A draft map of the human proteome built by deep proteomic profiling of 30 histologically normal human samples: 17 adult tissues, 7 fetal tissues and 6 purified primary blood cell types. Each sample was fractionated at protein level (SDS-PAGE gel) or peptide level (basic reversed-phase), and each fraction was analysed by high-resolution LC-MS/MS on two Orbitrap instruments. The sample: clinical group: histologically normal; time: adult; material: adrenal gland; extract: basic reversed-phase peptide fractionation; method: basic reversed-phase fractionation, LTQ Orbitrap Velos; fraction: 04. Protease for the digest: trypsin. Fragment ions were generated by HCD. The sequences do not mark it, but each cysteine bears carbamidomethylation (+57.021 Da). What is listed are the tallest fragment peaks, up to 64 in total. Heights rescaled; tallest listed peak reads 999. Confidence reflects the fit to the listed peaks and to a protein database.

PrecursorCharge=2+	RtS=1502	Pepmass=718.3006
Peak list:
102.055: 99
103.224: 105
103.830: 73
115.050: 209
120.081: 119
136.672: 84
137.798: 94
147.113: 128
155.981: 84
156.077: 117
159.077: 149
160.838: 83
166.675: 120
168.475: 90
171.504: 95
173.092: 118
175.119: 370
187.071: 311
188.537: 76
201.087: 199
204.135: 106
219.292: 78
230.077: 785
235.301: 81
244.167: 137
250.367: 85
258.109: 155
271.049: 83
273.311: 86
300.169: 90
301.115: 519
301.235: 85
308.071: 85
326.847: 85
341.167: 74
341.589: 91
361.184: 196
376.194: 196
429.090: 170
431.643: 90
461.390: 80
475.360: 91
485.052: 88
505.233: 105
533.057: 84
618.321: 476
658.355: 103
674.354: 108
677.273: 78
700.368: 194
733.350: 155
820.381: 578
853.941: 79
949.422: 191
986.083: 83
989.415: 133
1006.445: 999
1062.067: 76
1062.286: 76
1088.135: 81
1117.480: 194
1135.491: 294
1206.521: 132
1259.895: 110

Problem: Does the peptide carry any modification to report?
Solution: Yes, namely carbamylation on the N-terminus.

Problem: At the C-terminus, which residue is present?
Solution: That is arginine (R).

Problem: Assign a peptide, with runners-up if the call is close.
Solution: [+43.0058]-ADAEGESDLENSR
Assignment confidence: very high

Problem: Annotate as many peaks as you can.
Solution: 102.055 (Imm-E) | 115.050 (b1) | 159.077 (int(DA-CO)) | 173.092 (int(AE-CO)) | 175.119 (y1) | 187.071 (int(DA)) | 201.087 (int(AE)) | 230.077 (b2) | 258.109 (int(AEG)) | 301.115 (b3) | 376.194 (y3) | 505.233 (y4) | 618.321 (y5) | 733.350 (y6) | 820.381 (y7) | 949.422 (y8) | 989.415 (y9-NH3) | 1006.445 (y9) | 1117.480 (y10-H2O) | 1135.491 (y10) | 1206.521 (y11)

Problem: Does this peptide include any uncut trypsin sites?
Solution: No.